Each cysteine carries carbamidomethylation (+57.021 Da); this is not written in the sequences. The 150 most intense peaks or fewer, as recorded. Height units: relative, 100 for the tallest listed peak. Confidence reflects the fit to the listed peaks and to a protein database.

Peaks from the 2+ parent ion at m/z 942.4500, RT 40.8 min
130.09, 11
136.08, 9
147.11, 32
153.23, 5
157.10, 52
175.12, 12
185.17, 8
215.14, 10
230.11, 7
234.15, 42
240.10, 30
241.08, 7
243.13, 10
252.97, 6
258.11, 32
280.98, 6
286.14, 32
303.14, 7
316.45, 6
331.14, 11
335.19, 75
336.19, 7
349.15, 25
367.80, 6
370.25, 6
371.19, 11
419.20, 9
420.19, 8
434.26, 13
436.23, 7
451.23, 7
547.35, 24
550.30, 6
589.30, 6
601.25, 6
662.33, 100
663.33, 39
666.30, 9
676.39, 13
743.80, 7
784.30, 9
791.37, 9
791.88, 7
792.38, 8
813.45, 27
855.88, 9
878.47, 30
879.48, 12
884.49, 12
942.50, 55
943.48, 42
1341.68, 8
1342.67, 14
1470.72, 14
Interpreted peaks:
147.11 → y1 +K
234.15 → y2 +S
335.19 → y3 +T
434.26 → y4 +V
547.35 → y5 +L
676.39 → y6 +E
813.45 → y7 +H
884.49 → y8 +A
1341.68 → y12
1470.72 → y13 +E
157.10 → b1 +[+43.0058]-L
286.14 → b2 +E
130.09 → y1-NH3
662.33 → y12-H2O(2+)
791.37 → y14-NH3(2+)
855.88 → y15-NH3(2+)
215.14 → int(EL-CO)
230.11 → int(EQ-CO)
240.10 → int(EQ-H2O)
243.13 → int(EL)
258.11 → int(EQ)
451.23 → int(LAHE)
336.19 → y3 13C
791.88 → y14-NH3(2+) 13C
792.38 → y14-NH3(2+) 13C2
Possible identities:
- [+43.0058]-LEQENDDLAHELVTSK | 0.99
Modified residues: carbamylation on the N-terminus
Precursor error: -2.9 ppm
Measured neutral mass: 1882.885 Da
Residues whose order the peaks leave open: N5-L8

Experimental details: The biological material was derived from Homo sapiens. Sample details: material: lung tissue; clinical group: lung squamous cell carcinoma tumor; method: label-free LC-MS/MS, Q Exactive, basic reversed-phase fractionation; fraction: bRPLC fraction 12. The digest was prepared with trypsin. Note that fragmentation was by HCD.